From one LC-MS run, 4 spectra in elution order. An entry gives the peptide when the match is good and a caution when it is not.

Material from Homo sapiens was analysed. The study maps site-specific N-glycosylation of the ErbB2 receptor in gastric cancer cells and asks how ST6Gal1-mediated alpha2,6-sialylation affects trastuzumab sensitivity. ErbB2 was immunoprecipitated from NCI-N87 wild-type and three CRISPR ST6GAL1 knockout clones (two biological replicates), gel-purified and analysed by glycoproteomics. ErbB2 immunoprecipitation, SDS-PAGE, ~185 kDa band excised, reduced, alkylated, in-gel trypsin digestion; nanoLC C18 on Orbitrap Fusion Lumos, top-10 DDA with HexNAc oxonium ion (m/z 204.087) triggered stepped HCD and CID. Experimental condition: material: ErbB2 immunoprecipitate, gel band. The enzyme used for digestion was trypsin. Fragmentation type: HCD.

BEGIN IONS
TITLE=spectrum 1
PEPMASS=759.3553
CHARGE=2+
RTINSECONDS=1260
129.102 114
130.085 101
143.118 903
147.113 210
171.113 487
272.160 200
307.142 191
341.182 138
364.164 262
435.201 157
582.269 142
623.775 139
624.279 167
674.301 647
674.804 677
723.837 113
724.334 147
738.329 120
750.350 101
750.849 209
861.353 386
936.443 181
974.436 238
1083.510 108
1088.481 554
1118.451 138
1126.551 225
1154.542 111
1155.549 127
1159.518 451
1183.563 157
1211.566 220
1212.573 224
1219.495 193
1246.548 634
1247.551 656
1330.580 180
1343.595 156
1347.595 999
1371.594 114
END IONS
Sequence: AVTSANIQEFAGC(cam)K, carrying a sodium ion in place of a proton (+21.982 Da) at an undetermined site - 0.90
Ion assignments:
129.102 y(1)-H2O
130.085 y(1)-NH3
143.118 a(2)
147.113 y(1)
171.113 b(2)
272.160 b(3)
307.142 y(2)
341.182 b(4)-H2O
364.164 y(3)
435.201 y(4)
582.269 y(5)
623.775 y(11)^2
624.279 y(11)^2+i
674.301 y(12)^2
674.804 y(12)^2+i
723.837 y(13)^2
724.334 y(13)^2+i
750.350 prec-H2O^2
861.353 y(7)
936.443 b(9)
974.436 y(8)
1083.510 b(10)
1088.481 y(9)
1126.551 a(11)
1154.542 b(11)
1155.549 b(11)+i
1159.518 y(10)
1183.563 a(12)
1211.566 b(12)
1212.573 b(12)+i
1246.548 y(11)
1247.551 y(11)+i
1330.580 y(12)-NH3
1343.595 a(13)
1347.595 y(12)
1371.594 b(13)

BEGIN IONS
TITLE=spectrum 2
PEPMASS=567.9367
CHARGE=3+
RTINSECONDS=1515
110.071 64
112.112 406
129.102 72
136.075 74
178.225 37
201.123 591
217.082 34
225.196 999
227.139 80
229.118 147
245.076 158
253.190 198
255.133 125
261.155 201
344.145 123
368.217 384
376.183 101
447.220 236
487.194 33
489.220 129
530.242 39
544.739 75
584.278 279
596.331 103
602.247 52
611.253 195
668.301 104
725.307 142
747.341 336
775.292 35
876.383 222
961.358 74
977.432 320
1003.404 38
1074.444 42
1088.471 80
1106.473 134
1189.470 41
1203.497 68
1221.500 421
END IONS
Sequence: (+26)-LLDIDETEYHADGGK - 0.85
Ion assignments:
110.071 H immonium
112.112 a(1)
129.102 y(1)-H2O
136.075 Y immonium
201.123 internal LD-CO
217.082 internal DE-CO
225.196 a(2)
229.118 internal LD
245.076 internal DE
253.190 b(2)
261.155 y(3)
344.145 internal DID
368.217 b(3)
376.183 y(4)
447.220 y(5)
487.194 internal YHAD
489.220 y(9)^2
544.739 y(10)-H2O^2
584.278 y(6)
596.331 b(5)
602.247 y(11)-H2O^2
611.253 y(11)^2
725.307 y(13)^2
747.341 y(7)
876.383 y(8)
977.432 y(9)
1088.471 y(10)-H2O
1106.473 y(10)
1203.497 y(11)-H2O
1221.500 y(11)

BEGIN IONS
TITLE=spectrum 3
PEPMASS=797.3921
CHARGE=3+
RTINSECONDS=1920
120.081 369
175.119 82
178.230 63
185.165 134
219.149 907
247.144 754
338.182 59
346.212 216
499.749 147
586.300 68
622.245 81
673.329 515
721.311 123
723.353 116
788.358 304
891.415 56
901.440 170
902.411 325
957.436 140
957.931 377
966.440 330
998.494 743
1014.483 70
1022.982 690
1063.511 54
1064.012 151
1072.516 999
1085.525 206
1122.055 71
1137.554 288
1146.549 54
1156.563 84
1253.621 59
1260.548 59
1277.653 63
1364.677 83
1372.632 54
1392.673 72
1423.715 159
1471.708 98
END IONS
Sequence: FVVIQNEDLGPASPLDSTFYR + a sodium ion in place of a proton (+21.982 Da) (site open) - 0.90
Ion assignments:
120.081 F immonium
175.119 y(1)
219.149 a(2)
247.144 b(2)
338.182 y(2)
346.212 b(3)
499.749 y(8)^2
586.300 y(4)
673.329 y(5)
788.358 y(6)
901.440 y(7)
902.411 y(16)^2
957.436 y(17)-H2O^2
957.931 y(17)-NH3^2
966.440 y(17)^2
998.494 y(8)
1022.982 y(18)^2
1063.511 b(9)-NH3
1064.012 y(19)-NH3^2
1072.516 y(19)^2
1085.525 y(9)
1122.055 y(20)^2
1137.554 b(10)
1156.563 y(10)
1253.621 y(11)
1364.677 a(13)
1392.673 b(13)
1423.715 y(13)
1471.708 b(14)-H2O

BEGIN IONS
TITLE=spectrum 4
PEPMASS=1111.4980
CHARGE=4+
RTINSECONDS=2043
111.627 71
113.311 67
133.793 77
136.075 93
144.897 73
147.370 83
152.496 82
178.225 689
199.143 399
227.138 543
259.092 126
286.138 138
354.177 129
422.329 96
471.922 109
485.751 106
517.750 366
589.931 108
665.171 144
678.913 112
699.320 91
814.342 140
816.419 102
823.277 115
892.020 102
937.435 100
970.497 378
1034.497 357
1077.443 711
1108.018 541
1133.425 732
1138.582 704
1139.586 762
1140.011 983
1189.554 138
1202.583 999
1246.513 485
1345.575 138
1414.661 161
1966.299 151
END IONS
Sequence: not identified